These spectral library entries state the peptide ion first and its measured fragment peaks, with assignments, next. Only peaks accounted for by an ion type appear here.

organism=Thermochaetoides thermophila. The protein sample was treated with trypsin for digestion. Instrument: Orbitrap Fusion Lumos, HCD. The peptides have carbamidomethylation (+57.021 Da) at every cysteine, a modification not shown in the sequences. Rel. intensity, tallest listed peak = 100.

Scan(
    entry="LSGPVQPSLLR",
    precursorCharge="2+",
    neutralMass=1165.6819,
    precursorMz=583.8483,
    ions=[(183.11, 11.34, "b2-H2O+"), (201.12, 100.00, "b2+"), (240.13, 8.74, "b3-H2O+"), (254.15, 14.24, "int. GPV"), (258.14, 9.26, "b3+"), (271.18, 4.96, "y2-NH3+"), (288.20, 4.87, "y2+"), (325.19, 12.29, "int. PVQ"), (337.19, 4.54, "b4-H2O+"), (341.18, 9.35, "int. SGPV"), (348.21, 6.06, "y6-H2O++"), (382.21, 14.39, "int. GPVQ"), (436.25, 5.18, "b5-H2O+"), (446.77, 5.99, "y8-NH3++"), (455.28, 37.48, "y8++"), (470.31, 8.67, "y4-H2O+"), (471.29, 4.77, "y4-NH3+"), (483.79, 25.29, "y9++"), (488.32, 6.54, "y4+"), (527.31, 9.03, "y10++"), (695.42, 4.60, "y6-H2O+"), (696.40, 10.13, "y6-NH3+"), (713.43, 66.38, "y6+"), (812.50, 23.21, "y7+"), (909.55, 19.72, "y8+"), (966.57, 41.52, "y9+"), (1053.60, 29.74, "y10+")]
)
Confidence in the match: high, 98%

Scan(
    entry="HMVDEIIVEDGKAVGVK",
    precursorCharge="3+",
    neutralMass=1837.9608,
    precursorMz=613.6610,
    ions=[(185.16, 5.26, "int. IV-CO"), (201.12, 5.73, "int. VE-CO"), (213.16, 3.03, "int. IV"), (229.12, 5.46, "int. VE"), (241.11, 3.74, "a2+"), (245.08, 3.52, "int. DE"), (269.11, 20.42, "b2+"), (303.20, 8.44, "y3+"), (329.72, 4.03, "y7++"), (344.14, 8.17, "int. VDE"), (350.16, 3.27, "b3-H2O+"), (358.16, 2.46, "int. DEI"), (363.17, 5.08, "b6++"), (368.17, 3.79, "b3+"), (387.23, 7.46, "y8++"), (402.27, 9.26, "y4+"), (419.71, 3.80, "b7++"), (442.75, 3.41, "y9-H2O++"), (451.75, 7.26, "y9++"), (457.23, 4.10, "int. VDEI"), (473.31, 10.38, "y5+"), (475.19, 3.21, "int. MVDE"), (483.20, 6.90, "b4+"), (501.28, 14.64, "y10++"), (557.83, 4.92, "y11++"), (601.40, 3.26, "y6+"), (607.65, 2.45, "p-H2O+++"), (658.42, 19.03, "y7+"), (697.33, 12.89, "a6+"), (725.33, 100.00, "b6+"), (773.45, 29.35, "y8+"), (785.94, 7.62, "y15++"), (810.42, 4.32, "a7+"), (838.41, 50.83, "b7+"), (851.46, 7.62, "y16++"), (884.48, 10.74, "y9-H2O+"), (902.49, 58.01, "y9+"), (937.48, 9.59, "b8+"), (1001.56, 55.91, "y10+"), (1066.52, 3.84, "b9+"), (1114.65, 15.62, "y11+"), (1181.55, 3.00, "b10+"), (1238.58, 2.78, "b11+")]
)
Confidence in the match: high, 99%

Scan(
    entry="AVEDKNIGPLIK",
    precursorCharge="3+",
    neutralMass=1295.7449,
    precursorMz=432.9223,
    ions=[(183.15, 8.07, "int. PL-CO"), (200.14, 3.69, "int. NI-CO"), (201.12, 7.79, "int. VE-CO"), (211.15, 16.52, "int. PL"), (217.08, 2.55, "int. ED-CO"), (227.07, 4.71, "int. ED-H2O"), (228.14, 2.68, "int. NI"), (229.12, 5.56, "int. VE"), (235.67, 9.23, "y4++"), (242.19, 6.21, "y2-H2O+"), (244.13, 12.35, "int. DK"), (245.08, 2.69, "int. ED"), (260.20, 44.56, "y2+"), (264.18, 2.44, "y5++"), (268.17, 27.15, "int. IGP"), (320.16, 2.42, "b6-H2O++"), (324.23, 6.17, "int. PLI"), (355.16, 12.74, "int. EDK-H2O"), (358.17, 4.00, "int. DKN"), (373.17, 6.08, "int. EDK"), (373.28, 9.28, "y3+"), (381.25, 15.12, "int. IGPL"), (415.19, 2.62, "b4+"), (441.80, 21.78, "y8++"), (470.34, 40.48, "y4+"), (471.26, 2.40, "int. DKNI"), (487.22, 12.39, "int. EDKN"), (490.80, 3.78, "y9-NH3++"), (499.31, 19.14, "y9++"), (527.36, 100.00, "y5+"), (543.28, 4.34, "b5+"), (554.83, 67.29, "y10-H2O++"), (563.83, 29.61, "y10++"), (604.85, 3.22, "y11-NH3++"), (613.37, 14.17, "y11++"), (629.33, 2.71, "a6+"), (639.31, 18.69, "b6-H2O+"), (640.44, 40.26, "y6+"), (657.32, 28.00, "b6+"), (737.46, 7.72, "y7-NH3+"), (754.49, 54.20, "y7+"), (882.58, 8.50, "y8+"), (997.61, 6.75, "y9+")]
)
Confidence in the match: high, 99%